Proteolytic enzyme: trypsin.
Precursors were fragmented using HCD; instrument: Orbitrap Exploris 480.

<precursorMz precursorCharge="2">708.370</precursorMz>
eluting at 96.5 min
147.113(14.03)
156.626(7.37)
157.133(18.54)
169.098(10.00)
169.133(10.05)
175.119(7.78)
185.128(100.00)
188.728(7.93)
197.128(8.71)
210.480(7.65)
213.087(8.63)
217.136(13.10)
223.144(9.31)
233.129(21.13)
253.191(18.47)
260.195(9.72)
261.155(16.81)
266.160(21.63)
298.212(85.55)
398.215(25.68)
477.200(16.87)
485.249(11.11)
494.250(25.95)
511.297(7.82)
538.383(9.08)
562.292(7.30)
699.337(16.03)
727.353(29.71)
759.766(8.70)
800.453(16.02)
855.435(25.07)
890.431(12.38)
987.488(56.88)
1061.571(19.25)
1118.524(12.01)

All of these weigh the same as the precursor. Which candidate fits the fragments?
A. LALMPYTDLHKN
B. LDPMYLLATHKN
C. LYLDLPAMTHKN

Final answer: A, LALMPYTDLHKN. A count of matched b and y ions gives 9 for A, 2 for B and 2 for C.

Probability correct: 0.99
Identified fragments: 261.155 -> y2 +KN, 398.215 -> y3 +H, 511.297 -> y4 +L, 890.431 -> y7 +YTD, 987.488 -> y8 +P, 494.250 -> y8^2+, 1118.524 -> y9 +M, 185.128 -> b2 +LA, 298.212 -> b3 +L, 157.133 -> a2, 266.160 -> int. HK, 477.200 -> int. PYTD